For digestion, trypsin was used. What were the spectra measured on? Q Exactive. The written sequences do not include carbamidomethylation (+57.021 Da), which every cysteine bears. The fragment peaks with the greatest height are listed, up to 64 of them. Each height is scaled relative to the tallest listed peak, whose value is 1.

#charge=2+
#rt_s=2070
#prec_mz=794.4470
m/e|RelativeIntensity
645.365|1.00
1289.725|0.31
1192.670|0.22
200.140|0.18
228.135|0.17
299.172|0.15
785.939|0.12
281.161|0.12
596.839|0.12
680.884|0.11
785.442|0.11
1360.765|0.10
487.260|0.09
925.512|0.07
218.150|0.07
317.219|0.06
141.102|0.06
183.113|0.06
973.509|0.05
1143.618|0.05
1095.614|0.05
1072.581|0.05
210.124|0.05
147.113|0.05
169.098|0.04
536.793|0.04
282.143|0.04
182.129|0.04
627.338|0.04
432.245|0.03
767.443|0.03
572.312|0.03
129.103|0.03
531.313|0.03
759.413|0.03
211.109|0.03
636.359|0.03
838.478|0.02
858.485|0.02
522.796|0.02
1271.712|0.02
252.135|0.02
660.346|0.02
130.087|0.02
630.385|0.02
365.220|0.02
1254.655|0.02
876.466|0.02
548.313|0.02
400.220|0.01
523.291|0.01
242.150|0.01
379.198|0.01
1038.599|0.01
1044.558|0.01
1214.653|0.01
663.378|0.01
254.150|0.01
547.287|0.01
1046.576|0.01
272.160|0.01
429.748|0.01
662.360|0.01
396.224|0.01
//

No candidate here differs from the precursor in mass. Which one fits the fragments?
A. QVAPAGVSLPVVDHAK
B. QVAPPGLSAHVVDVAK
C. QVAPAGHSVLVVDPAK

B (QVAPPGLSAHVVDVAK).

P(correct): 99%
Fragment annotation: 147.11 (y(1)+) | 218.15 (y(2)+) | 317.22 (y(3)+) | 432.25 (y(4)+) | 531.31 (y(5)+) | 630.39 (y(6)+) | 767.44 (y(7)+) | 838.48 (y(8)+) | 925.51 (y(9)+) | 1038.60 (y(10)+) | 1095.61 (y(11)+) | 548.31 (y(11)++) | 1192.67 (y(12)+) | 596.84 (y(12)++) | 1289.73 (y(13)+) | 645.37 (y(13)++) | 1360.77 (y(14)+) | 680.88 (y(14)++) | 228.14 (b(2)+) | 299.17 (b(3)+) | 396.22 (b(4)+) | 663.38 (b(7)+) | 129.10 (y(1)-H2O+) | 130.09 (y(1)-NH3+) | 210.12 (b(2)-H2O+) | 211.11 (b(2)-NH3+) | 281.16 (b(3)-H2O+) | 282.14 (b(3)-NH3+) | 379.20 (b(4)-NH3+) | 1254.66 (b(13)-NH3+) | 627.34 (b(13)-H2O++) | 200.14 (a(2)+) | 785.44 (prec-H2O++) | 785.94 (prec-NH3++) | 141.10 (int AP-CO) | 169.10 (int AP) | 252.14 (int PPG) | 254.15 (int LSA-H2O) | 272.16 (int LSA) | 365.22 (int VAPP) | 523.29 (int PPGLSA)